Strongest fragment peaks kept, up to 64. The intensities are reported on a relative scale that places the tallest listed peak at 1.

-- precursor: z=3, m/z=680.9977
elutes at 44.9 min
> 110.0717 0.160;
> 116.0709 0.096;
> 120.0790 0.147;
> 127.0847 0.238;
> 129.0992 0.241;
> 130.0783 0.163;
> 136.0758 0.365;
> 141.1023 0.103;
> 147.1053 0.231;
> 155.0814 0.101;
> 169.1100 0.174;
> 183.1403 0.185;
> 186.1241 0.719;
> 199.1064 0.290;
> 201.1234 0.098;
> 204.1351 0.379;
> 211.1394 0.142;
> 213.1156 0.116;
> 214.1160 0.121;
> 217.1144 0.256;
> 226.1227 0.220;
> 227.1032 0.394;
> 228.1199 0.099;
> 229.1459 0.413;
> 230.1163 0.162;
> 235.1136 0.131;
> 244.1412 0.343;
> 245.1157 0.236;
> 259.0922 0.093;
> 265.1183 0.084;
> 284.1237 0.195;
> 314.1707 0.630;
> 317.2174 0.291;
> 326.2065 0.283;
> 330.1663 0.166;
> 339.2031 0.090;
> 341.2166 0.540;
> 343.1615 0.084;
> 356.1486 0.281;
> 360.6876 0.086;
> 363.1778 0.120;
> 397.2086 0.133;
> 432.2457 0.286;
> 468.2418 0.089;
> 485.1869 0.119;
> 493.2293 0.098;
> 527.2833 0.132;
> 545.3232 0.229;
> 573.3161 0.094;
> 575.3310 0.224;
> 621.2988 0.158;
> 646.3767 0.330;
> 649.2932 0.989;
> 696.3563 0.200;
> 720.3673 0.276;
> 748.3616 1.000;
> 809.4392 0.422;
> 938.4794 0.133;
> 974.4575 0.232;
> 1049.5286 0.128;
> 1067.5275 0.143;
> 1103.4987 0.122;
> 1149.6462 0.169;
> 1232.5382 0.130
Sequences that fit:
1) SFREEVPEEEYTIDIGK 99%
Molecular formula: C90H137N21O33
Mass error: +1.2 ppm
Matched intensity: 45%
Backbone bonds with an ion: 10 of 16
Observed mass: 2039.971 Da
Residues the ladder does not order: S1-E5, P7-E8, G16-K17
Peak identities: {"120.08": "immonium F", "136.08": "immonium Y", "186.12": "y2-H2O", "204.14": "y2", "317.22": "y3", "330.17": "int(TID)", "432.25": "y4", "485.19": "int(PEEE)", "493.23": "int(YTID)", "545.32": "y5", "621.30": "a5", "646.38": "y6", "649.29": "b5", "720.37": "a6", "748.36": "b6", "809.44": "y7", "938.48": "y8", "974.46": "b8", "1067.53": "y9", "1103.50": "b9", "1232.54": "b10"}

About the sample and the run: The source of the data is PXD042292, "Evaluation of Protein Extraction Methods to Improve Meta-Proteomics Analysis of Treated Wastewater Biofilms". Proteins were subjected to digestion with trypsin. These spectra were measured on Q Exactive HF.